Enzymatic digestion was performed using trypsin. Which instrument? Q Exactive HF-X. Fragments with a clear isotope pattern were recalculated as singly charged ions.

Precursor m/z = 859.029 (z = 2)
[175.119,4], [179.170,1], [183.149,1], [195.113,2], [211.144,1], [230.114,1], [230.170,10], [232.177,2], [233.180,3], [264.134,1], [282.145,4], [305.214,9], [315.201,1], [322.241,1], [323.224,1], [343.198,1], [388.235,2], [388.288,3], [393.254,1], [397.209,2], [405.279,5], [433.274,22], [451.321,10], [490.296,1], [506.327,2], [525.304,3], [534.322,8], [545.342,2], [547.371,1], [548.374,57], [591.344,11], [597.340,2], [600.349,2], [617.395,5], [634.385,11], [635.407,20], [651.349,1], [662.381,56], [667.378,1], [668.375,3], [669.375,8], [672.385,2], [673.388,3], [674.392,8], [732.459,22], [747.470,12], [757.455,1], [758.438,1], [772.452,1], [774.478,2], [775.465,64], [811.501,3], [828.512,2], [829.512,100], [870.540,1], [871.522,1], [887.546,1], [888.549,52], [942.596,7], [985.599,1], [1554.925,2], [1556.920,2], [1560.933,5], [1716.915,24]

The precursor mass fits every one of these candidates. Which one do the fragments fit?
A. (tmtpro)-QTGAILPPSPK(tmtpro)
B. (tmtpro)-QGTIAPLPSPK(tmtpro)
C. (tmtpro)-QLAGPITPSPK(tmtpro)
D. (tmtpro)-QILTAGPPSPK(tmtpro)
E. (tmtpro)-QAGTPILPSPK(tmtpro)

(A)

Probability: 0.99
Interpreted peaks: y5 = 829.512, b5 = 775.465, y2 = 548.374, b4 = 662.381, b6 = 888.549, y4 = 732.459, b1 = 433.274, y3 = 635.407, a5 = 747.470, b3 = 591.344, y10-NH3^2 = 634.385, y1 = 451.321, intact tag = 305.214, b2 = 534.322, y6 = 942.596, y3-H2O = 617.395, a1 = 405.279, int(PPS) = 282.145, y5-H2O = 811.501, a2 = 506.327, int(PP) = 195.113, int(LP-CO) = 183.149, int(TGAI) = 343.198, b7 = 985.599, b6-H2O = 870.540, b5-H2O = 757.455, int(TGA) = 230.114, b5-NH3 = 758.438, int(PPS-H2O) = 264.134, int(LP) = 211.144, b6-NH3 = 871.522